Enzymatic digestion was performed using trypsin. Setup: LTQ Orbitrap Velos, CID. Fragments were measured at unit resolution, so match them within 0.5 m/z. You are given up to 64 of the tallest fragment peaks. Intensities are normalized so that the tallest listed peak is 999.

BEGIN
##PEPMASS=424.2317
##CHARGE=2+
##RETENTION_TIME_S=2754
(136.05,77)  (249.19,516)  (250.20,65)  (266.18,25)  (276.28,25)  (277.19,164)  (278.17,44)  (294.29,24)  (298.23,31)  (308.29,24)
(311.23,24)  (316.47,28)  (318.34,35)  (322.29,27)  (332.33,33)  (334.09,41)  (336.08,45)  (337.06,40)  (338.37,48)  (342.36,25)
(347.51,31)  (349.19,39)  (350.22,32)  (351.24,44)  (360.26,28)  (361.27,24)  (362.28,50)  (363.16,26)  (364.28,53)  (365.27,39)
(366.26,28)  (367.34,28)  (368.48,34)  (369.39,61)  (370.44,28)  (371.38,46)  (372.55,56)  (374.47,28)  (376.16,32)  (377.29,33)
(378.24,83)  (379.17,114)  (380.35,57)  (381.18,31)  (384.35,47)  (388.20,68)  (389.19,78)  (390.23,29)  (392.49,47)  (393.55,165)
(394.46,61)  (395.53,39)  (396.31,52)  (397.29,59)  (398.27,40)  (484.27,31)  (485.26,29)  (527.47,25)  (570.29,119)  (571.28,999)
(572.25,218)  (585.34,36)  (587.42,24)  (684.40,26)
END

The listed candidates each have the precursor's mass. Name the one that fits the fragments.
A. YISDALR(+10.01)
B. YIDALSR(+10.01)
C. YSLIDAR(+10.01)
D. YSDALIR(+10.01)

A (YISDALR(+10.01)).

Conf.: high
Ion assignments: 249.19 -> a2; 277.19 -> b2; 298.23 -> y2; 364.28 -> b3; 369.39 -> y3; 484.27 -> y4; 571.28 -> y5; 572.25 -> y5+i; 684.40 -> y6